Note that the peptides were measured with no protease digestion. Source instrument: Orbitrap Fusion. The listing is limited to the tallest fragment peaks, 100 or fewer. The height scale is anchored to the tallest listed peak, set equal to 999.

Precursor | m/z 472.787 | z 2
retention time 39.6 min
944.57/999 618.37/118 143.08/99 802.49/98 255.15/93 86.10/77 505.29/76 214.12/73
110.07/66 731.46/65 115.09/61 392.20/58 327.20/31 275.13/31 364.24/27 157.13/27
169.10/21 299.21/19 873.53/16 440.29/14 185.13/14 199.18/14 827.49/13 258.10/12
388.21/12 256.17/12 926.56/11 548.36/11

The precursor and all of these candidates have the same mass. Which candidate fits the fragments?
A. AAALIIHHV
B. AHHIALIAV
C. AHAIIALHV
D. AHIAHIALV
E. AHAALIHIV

AAALIIHHV (A).

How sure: firm, 99%
Fragment annotation: 944.57 (precursor), 618.37 (y5), 143.08 (b2), 802.49 (y7), 255.15 (y2), 86.10 (imm(L/I)), 505.29 (y4), 214.12 (b3), 110.07 (imm(H)), 731.46 (y6), 115.09 (a2), 392.20 (y3), 327.20 (b4), 275.13 (int. HH), 364.24 (int. IIH), 157.13 (int. AL-CO), 299.21 (a4), 873.53 (y8), 440.29 (b5), 185.13 (int. AL), 827.49 (b8), 388.21 (int. IHH), 256.17 (int. AAL)